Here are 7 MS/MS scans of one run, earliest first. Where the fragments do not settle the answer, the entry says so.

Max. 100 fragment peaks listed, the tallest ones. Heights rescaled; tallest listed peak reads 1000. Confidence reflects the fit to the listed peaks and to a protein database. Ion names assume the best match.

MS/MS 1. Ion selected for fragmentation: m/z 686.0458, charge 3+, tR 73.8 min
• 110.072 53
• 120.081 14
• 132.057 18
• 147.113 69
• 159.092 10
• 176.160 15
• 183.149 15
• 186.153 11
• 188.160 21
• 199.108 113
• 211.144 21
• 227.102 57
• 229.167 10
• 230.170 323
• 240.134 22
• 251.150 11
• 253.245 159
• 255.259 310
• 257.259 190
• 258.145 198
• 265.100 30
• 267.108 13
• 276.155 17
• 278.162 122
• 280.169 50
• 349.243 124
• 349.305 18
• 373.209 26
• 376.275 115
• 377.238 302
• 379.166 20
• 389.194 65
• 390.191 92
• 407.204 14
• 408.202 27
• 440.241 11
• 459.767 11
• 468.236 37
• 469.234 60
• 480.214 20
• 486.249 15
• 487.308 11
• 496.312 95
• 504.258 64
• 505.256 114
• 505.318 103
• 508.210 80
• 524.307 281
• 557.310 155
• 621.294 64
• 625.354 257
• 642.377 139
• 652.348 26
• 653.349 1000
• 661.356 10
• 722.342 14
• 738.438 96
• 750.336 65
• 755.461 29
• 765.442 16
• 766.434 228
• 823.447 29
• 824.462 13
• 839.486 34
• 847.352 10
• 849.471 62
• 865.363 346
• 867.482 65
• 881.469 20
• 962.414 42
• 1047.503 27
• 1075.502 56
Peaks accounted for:
y1 +K[+229.1629] 376.275
y2 +E 505.318
y3 +H 642.377
y4 +I 755.461
y12²⁺ 839.486
b1 +[+229.1629]-C[+45.9877] 379.166
b2 +E 508.210
b3 +L 621.294
b4 +E 750.336
b5 +D 865.363
b6 +P 962.414
b7 +L 1075.502
y2-H2O 487.308
y3-NH3 625.354
y4-NH3 738.438
b5-H2O 847.352
a2 480.214
a4 722.342
a7 1047.503
immonium H 110.072
cleaved tag 230.170
Peptide matches:
#1 [+229.1629]-C[+45.9877]ELEDPLIIIHEK[+229.1629] (highly likely)

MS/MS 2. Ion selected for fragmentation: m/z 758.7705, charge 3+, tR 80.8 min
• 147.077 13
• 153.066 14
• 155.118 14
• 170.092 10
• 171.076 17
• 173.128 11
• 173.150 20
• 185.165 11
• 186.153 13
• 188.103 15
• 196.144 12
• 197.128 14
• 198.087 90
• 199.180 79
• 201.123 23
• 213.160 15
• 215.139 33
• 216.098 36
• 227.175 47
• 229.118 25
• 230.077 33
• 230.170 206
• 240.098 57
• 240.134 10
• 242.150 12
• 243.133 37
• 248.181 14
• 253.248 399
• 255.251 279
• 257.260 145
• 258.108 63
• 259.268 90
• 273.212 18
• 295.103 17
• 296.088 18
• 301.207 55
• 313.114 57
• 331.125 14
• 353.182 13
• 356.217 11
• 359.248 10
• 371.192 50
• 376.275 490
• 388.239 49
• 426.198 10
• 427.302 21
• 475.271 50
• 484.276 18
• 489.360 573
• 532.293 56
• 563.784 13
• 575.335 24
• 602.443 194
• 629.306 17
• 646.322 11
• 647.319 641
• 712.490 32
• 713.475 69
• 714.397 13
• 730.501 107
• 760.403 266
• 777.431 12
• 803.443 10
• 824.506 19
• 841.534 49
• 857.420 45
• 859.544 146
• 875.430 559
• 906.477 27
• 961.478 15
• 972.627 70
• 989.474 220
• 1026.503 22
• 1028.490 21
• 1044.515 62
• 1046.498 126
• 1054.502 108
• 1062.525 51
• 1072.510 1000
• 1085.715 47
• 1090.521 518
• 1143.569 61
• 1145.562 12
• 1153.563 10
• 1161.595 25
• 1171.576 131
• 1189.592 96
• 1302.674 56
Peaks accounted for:
y1 +K[+229.1629] 376.275
y2 +L 489.360
y3 +I 602.443
y4 +Q 730.501
y5 +E 859.544
y6 +I 972.627
y7 +L 1085.715
b1 +[+229.1629]-A 301.207
b2 +S 388.239
b3 +S 475.271
b4 +G 532.293
b5 +D 647.319
b6 +L 760.403
b7 +D 875.430
b8 +N 989.474
b9 +T 1090.521
b10 +V 1189.592
b11 +L 1302.674
y1-NH3 359.248
y4-H2O 712.490
y4-NH3 713.475
y5-H2O 841.534
b5-H2O 629.306
b7-H2O 857.420
b9-H2O 1072.510
b10-H2O 1171.576
a1 273.212
a8 961.478
a9 1062.525
a10 1161.595
int(TV-CO) 173.128
int(VL-CO) 185.165
int(NT-CO) 188.103
int(NT-H2O) 198.087
int(LI-CO) 199.180
int(TV) 201.123
int(VL) 213.160
int(IE-CO) 215.139
int(NT) 216.098
int(LI) 227.175
int(DL) 229.118
int(DN) 230.077
int(EQ-H2O) 240.098
int(QI) 242.150
int(IE) 243.133
int(EQ) 258.108
int(DNT-H2O) 313.114
int(DNT) 331.125
int(IEQ-H2O) 353.182
int(LIE) 356.217
int(IEQ) 371.192
int(LIEQ) 484.276
cleaved tag 230.170
Peptide matches:
#1 [+229.1629]-ASSGDLDNTVLIEQILK[+229.1629] (almost certain)
Calculated mass: 2273.2884 Da | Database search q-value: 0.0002 | Protein's organism: Pisum sativum

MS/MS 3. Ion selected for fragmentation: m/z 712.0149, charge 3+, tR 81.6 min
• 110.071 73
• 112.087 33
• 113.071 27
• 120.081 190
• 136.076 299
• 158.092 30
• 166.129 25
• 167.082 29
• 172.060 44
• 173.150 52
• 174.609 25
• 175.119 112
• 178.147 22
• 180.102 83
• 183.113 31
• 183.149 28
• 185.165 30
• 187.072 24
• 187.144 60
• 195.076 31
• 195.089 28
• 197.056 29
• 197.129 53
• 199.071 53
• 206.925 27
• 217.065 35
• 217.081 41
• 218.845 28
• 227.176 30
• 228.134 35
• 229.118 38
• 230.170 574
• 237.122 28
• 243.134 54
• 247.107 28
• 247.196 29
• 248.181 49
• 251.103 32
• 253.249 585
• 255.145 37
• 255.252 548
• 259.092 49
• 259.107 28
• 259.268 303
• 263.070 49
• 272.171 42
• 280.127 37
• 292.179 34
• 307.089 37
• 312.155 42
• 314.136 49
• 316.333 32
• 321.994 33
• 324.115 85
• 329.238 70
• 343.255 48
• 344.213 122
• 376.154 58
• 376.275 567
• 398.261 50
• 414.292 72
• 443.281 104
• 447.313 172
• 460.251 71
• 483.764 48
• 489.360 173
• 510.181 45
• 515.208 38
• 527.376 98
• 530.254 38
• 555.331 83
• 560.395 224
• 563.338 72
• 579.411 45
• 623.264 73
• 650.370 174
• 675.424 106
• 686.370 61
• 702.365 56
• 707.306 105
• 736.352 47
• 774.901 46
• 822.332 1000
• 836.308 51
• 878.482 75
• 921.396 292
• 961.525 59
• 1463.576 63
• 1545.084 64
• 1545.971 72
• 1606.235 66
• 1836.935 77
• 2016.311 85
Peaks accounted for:
y1 +K[+229.1629] 376.275
y2 +L 489.360
y3 +A 560.395
y4 +D 675.424
b1 +[+229.1629]-N 344.213
b2 +V 443.281
b4 +C[+45.9877]D 707.306
b5 +D 822.332
b6 +V 921.396
int(LM[+15.9949]D) 376.154
immonium Y 136.076
cleaved tag 230.170
Peptide matches:
#1 [+229.1629]-NVC[+45.9877]DDVLM[+15.9949]DYDALK[+229.1629] (highly likely)
Protein's organism: Pisum sativum

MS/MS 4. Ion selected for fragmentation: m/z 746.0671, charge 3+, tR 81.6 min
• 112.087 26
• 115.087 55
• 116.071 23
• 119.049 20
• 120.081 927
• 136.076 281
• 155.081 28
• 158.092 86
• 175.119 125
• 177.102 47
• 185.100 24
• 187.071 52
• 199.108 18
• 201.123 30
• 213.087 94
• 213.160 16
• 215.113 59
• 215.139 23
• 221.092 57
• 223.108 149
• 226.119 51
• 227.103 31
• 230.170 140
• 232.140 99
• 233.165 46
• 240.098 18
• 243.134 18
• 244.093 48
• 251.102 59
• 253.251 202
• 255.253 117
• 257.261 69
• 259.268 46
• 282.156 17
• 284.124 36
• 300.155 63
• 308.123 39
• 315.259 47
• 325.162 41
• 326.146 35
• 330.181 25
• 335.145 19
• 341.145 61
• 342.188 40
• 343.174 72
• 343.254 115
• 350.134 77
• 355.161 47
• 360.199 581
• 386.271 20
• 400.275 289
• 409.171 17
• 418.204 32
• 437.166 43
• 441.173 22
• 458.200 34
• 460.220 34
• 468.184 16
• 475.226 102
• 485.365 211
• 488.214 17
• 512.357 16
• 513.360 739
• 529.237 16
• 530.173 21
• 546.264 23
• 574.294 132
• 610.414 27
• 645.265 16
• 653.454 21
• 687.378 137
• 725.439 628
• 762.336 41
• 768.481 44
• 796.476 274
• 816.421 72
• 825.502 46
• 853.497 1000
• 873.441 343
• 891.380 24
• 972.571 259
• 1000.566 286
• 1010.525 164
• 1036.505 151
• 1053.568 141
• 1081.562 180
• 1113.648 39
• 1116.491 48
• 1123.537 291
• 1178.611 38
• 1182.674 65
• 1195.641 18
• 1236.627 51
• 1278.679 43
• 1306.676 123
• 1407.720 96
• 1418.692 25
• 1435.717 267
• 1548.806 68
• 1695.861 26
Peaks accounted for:
y1 +R 175.119
y2 +G 232.140
y3 +Q 360.199
y4 +D 475.226
y5 +V 574.294
y6 +I 687.378
y7 +E 816.421
y8 +G 873.441
y9 +Y 1036.505
y10 +S 1123.537
y11 +I 1236.627
b1 +[+229.1629]-L 343.254
b2 +G 400.275
b3 +L 513.360
b4 +P 610.414
b5 +D 725.439
b6 +A 796.476
b7 +G 853.497
b8 +F 1000.566
b9 +I 1113.648
y1-NH3 158.092
y2-NH3 215.113
y3-H2O 342.188
y3-NH3 343.174
y4-NH3 458.200
b10-H2O 1182.674
a1 315.259
a3 485.365
a6 768.481
a7 825.502
a8 972.571
int(DA) 187.071
int(IS) 201.123
int(PD) 213.087
int(IV) 213.160
int(EI-CO) 215.139
int(YG) 221.092
int(SY-CO) 223.108
int(EI) 243.134
int(DQ) 244.093
int(SY) 251.102
int(PDA) 284.124
int(GEI) 300.155
int(SYG) 308.123
int(PDAG) 341.145
int(YGE) 350.134
int(SYGE) 437.166
int(PDAGF) 488.214
immonium R-NH3 112.087
immonium F 120.081
immonium Y 136.076
cleaved tag 230.170
Peptide matches:
#1 [+229.1629]-LGLPDAGFISYGEIVDQGR (almost certain)
Calculated mass: 2235.1738 Da | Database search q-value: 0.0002 | Protein's organism: Pisum sativum

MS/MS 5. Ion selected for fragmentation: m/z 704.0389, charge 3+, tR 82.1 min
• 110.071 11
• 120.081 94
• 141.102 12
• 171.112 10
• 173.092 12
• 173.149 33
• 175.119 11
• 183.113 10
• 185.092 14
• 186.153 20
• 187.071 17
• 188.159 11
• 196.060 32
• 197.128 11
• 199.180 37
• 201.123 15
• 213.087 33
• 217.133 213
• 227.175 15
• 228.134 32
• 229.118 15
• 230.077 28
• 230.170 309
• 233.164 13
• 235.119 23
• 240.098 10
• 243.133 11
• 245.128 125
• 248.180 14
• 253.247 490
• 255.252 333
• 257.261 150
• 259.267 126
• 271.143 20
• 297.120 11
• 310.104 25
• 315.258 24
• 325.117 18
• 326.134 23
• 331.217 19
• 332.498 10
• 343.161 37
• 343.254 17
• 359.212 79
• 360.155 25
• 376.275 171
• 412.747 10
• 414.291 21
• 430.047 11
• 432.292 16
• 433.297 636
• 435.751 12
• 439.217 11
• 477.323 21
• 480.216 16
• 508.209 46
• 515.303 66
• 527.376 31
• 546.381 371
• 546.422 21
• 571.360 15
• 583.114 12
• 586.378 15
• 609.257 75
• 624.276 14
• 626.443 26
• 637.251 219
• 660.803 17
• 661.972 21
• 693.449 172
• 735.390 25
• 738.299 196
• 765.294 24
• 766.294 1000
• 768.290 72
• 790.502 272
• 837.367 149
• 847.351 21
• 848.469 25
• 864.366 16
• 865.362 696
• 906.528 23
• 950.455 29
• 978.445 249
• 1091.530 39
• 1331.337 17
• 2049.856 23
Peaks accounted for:
y1 +K[+229.1629] 376.275
y2 +G 433.297
y3 +L 546.381
y4 +F 693.449
y5 +P 790.502
b1 +[+229.1629]-E 359.212
b2 +C[+45.9877] 508.209
b3 +E 637.251
b4 +E 766.294
b5 +V 865.362
b6 +I 978.445
b7 +L 1091.530
b5-H2O 847.351
a1 331.217
a2 480.216
a3 609.257
a4 738.299
a5 837.367
a6 950.455
int(LG) 171.112
int(DP-CO) 185.092
int(IL-CO) 199.180
int(EV-CO) 201.123
int(DP) 213.087
int(PF-CO) 217.133
int(IL) 227.175
int(LN) 228.134
int(EV) 229.118
int(ND) 230.077
int(PF) 245.128
int(LND) 343.161
int(DPF) 360.155
immonium F 120.081
cleaved tag 230.170
Peptide matches:
#1 [+229.1629]-EC[+45.9877]EEVILNDPFLGK[+229.1629] (highly likely)

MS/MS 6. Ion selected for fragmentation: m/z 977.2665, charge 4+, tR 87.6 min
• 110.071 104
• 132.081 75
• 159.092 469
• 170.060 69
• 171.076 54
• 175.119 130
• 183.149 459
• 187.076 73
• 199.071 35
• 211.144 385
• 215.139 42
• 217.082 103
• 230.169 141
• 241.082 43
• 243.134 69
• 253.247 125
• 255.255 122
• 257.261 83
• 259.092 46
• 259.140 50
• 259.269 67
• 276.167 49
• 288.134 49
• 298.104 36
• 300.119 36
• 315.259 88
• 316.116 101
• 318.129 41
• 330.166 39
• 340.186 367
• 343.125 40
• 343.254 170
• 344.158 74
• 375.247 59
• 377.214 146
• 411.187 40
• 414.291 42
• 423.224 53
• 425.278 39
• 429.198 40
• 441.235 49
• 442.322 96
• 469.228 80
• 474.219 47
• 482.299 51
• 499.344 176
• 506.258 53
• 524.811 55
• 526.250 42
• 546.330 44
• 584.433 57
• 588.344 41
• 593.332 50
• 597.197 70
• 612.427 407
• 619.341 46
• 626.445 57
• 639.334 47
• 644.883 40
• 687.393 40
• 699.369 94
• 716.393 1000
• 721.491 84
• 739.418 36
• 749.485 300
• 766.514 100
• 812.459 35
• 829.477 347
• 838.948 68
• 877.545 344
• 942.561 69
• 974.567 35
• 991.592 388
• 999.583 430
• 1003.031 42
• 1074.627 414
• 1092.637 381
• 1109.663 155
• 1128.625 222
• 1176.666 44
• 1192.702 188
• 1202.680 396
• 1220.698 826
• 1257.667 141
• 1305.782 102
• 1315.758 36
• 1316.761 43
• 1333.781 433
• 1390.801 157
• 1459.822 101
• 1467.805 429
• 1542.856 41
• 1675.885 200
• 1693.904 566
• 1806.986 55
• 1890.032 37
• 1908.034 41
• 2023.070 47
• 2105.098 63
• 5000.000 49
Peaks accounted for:
y1 +R 175.119
y2 +T 276.167
y3 +T 377.214
y4 +E 506.258
y5 +L 619.341
y6 +P 716.393
y7 +L 829.477
y8 +L 942.561
y9 +G 999.583
y10 +E 1128.625
y11 +E 1257.667
y13 +PL 1467.805
b1 +[+229.1629]-I 343.254
b2 +V 442.322
b3 +G 499.344
b4 +L 612.427
b5 +H 749.485
b5²⁺ 375.247
b6 +Q 877.545
b7 +N 991.592
b8 +T 1092.637
b9 +Q 1220.698
b10 +I 1333.781
b11 +G 1390.801
b12²⁺ +S 739.418
b14 +TD 1693.904
b15 +I 1806.986
b16 +T 1908.034
b17 +D 2023.070
y2-NH3 259.140
y6-NH3 699.369
b7-NH3 974.567
b8-H2O 1074.627
b9-H2O 1202.680
b10-H2O 1315.758
b10-NH3 1316.761
b11-NH3²⁺ 687.393
b12-H2O 1459.822
b14-H2O 1675.885
b14-NH3²⁺ 838.948
b16-H2O 1890.032
b17-H2O²⁺ 1003.031
a1 315.259
a4 584.433
a5 721.491
a9 1192.702
a10 1305.782
int(PL-CO) 183.149
int(TD-H2O) 199.071
int(PL) 211.144
int(IT) 215.139
int(TD) 217.082
int(EE-H2O) 241.082
int(LE) 243.134
int(EE) 259.092
int(TW) 288.134
int(EEG-H2O) 298.104
int(TDT-H2O) 300.119
int(EEG) 316.116
int(TDT) 318.129
int(TDI) 330.166
int(EPL) 340.186
int(QNT) 344.158
int(LEEG) 429.198
int(PLET) 441.235
int(EPLE) 469.228
int(PLEEG) 526.250
int(PLEEGL) 639.334
immonium H 110.071
immonium W 159.092
cleaved tag 230.169
Peptide matches:
#1 [+229.1629]-IVGLHQNTQIGSTDITDTWEPLEEGLLPLETTR (almost certain)
Calculated mass: 3905.0261 Da | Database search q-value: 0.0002

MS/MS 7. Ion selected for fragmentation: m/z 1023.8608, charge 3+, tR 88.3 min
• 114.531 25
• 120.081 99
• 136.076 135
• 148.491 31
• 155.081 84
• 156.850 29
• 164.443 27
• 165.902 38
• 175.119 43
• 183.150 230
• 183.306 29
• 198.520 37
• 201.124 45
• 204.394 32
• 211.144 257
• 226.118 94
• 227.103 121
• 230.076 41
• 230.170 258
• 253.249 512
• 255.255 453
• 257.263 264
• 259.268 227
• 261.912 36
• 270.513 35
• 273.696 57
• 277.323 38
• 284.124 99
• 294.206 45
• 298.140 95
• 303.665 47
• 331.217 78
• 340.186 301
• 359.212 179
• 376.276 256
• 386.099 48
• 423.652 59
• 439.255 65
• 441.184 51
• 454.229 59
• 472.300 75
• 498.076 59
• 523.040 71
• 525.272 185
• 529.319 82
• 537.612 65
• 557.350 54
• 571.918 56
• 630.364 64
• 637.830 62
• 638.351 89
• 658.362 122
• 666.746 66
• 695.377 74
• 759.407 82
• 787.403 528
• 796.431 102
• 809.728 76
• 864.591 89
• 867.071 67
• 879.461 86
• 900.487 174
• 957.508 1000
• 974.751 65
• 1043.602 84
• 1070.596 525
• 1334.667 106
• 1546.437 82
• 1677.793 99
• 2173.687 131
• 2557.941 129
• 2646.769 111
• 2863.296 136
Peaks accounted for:
y1 +K[+229.1629] 376.276
y2 +C[+45.9877] 525.272
y3 +I 638.351
y4 +G 695.377
y5 +T 796.431
b1 +[+229.1629]-E 359.212
b2 +L 472.300
b3 +G 529.319
b4 +E 658.362
b5 +E 787.403
b6 +I 900.487
b7 +G 957.508
b8 +I 1070.596
y6-CH4SO 879.461
y11-CH4SO 1334.667
a1 331.217
a4 630.364
a5 759.407
int(GPE) 284.124
int(PEA) 298.140
int(PIE) 340.186
int(PIEV) 439.255
immonium Y 136.076
cleaved tag 230.170
Peptide matches:
#1 [+229.1629]-ELGEEIGIPIEVYGPEATM[+15.9949]TGIC[+45.9877]K[+229.1629] (about even)
#2 [+229.1629]-ELGEEIGIPLEVYGPEATM[+15.9949]TGIC[+45.9877]K[+229.1629] (about even)

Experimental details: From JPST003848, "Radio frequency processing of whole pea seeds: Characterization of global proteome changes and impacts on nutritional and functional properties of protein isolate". The sample was sourced from Lathyrus oleraceus subsp. oleraceus. Sample conditions: material: seed protein isolate. Proteins were cut into peptides with trypsin. These spectra were measured on Q Exactive.